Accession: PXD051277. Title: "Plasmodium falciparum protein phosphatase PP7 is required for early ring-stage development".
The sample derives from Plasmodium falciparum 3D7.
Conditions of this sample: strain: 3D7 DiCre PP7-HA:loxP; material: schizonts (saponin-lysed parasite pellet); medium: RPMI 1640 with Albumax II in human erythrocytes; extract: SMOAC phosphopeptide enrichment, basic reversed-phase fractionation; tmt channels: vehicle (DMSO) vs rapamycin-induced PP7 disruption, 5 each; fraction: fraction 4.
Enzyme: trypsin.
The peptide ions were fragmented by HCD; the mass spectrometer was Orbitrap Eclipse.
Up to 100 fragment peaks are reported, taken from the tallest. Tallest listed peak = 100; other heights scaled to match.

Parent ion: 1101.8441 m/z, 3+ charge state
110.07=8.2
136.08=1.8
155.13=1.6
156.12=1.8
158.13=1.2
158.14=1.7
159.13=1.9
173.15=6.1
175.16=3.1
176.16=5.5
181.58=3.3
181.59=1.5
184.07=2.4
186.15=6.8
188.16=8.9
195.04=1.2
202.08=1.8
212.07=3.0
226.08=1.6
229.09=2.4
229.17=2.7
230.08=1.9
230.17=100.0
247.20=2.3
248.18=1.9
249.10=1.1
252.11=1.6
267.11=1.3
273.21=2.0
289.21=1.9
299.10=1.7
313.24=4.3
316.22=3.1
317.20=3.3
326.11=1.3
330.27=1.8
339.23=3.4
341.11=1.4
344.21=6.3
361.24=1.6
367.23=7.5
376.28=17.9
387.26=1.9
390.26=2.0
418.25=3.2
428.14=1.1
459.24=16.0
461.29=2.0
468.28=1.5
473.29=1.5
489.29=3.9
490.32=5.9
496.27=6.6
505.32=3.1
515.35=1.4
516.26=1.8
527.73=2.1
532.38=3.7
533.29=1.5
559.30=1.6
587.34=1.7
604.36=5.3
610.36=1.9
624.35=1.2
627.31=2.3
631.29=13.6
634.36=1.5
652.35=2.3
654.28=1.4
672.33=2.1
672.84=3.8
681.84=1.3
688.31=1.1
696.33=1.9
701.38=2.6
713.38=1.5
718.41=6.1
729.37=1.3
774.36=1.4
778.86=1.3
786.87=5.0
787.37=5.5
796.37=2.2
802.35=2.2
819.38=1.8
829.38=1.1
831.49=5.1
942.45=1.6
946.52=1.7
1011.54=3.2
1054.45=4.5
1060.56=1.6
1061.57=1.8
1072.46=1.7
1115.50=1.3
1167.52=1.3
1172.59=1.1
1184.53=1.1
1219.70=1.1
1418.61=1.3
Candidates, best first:
- (+229.16)-NDGDGNK(+229.16)S(+79.97)DNDM(+15.99)LGQQNDLNNNK(+229.16), 99%
Mods: a TMT 6/10/11-plex tag on the N-terminus, a TMT 6/10/11-plex tag on K7, phosphorylation on S8, oxidation on M12 and a TMT 6/10/11-plex tag on K23 | Formula: C120[13C]12H215N37[15N]3O54PS | Mass error: +0.8 ppm | Share of listed intensity explained: 53% | Backbone bonds with an ion: 13 of 22 | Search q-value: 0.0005 | Source protein: XAP-5 DNA binding protein, putative (PF3D7_0530600, Q8I3G2) | Residues: 206-228 | Organism: Plasmodium falciparum | Residues whose order the peaks leave open: K7-Q16
Fragment matches:
376.28 y(1)
490.32 y(2)
604.36 y(3)
718.41 y(4)
831.49 y(5)
946.52 y(6)
1060.56 y(7)
344.21 b(1)
459.24 b(2)
516.26 b(3)
631.29 b(4)
688.31 b(5)
802.35 b(6)
473.29 y(2)-NH3
587.34 y(3)-NH3
701.38 y(4)-NH3
672.33 b(9)-H3PO4(2+)
786.87 b(11)-H3PO4(2+)
316.22 a(1)
774.36 a(6)
230.08 int(GDG)
230.17 intact tag
787.37 b(11)-H3PO4(2+) M+1
1061.57 y(7) M+1